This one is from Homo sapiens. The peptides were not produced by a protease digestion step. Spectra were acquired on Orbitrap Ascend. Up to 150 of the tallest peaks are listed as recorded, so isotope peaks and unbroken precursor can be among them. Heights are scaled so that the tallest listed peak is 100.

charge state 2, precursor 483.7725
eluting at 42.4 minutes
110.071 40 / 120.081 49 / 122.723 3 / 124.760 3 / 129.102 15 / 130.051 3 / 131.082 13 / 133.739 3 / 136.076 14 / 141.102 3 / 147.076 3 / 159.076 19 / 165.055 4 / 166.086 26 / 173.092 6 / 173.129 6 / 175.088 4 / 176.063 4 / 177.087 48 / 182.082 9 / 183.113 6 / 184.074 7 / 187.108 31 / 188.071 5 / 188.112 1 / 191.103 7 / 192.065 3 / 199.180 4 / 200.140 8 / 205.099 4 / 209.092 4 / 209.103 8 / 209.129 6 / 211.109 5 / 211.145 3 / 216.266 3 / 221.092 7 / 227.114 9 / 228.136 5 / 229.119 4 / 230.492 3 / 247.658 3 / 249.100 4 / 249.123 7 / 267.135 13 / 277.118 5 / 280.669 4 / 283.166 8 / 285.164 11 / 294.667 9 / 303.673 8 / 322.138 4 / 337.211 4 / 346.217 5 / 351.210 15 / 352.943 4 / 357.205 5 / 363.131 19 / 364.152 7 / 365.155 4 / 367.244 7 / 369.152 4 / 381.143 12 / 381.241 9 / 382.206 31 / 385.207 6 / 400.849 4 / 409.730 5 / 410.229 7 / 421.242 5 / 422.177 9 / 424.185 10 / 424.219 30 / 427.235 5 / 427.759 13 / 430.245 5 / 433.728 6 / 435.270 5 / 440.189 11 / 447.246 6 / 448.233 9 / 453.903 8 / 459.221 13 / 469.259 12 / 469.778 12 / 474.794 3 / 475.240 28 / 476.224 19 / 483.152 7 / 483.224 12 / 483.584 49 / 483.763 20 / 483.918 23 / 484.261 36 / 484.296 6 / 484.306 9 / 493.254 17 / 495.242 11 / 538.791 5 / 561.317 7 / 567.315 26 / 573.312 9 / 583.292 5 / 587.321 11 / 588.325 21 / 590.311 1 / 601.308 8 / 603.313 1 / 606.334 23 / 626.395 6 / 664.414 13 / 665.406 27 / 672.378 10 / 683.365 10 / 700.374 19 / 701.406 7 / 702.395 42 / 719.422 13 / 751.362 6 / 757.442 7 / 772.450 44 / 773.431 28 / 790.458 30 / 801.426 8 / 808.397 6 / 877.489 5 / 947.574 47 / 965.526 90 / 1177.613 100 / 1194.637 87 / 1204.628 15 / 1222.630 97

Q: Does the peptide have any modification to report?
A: No, there is none to report.

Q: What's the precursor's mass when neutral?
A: The m/z less the proton mass (1.00728), all multiplied by 2, is 965.530 Da.

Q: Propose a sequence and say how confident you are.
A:
* QVQHILASA, 0.99

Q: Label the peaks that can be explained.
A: 177.09 [y2+] | 228.14 [b2+] | 493.25 [b4+] | 606.33 [b5+] | 303.67 [b5++] | 719.42 [b6+] | 790.46 [b7+] | 877.49 [b8+] | 159.08 [y2-H2O+] | 211.11 [b2-NH3+] | 475.24 [b4-H2O+] | 476.22 [b4-NH3+] | 588.33 [b5-H2O+] | 294.67 [b5-H2O++] | 701.41 [b6-H2O+] | 702.40 [b6-NH3+] | 351.21 [b6-H2O++] | 772.45 [b7-H2O+] | 773.43 [b7-NH3+] | 430.25 [b8-H2O++] | 200.14 [a2+] | 435.27 [internal-HILA] | 110.07 [immonium H]

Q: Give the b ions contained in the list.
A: b2, b4, b5, b6, b7 and b8.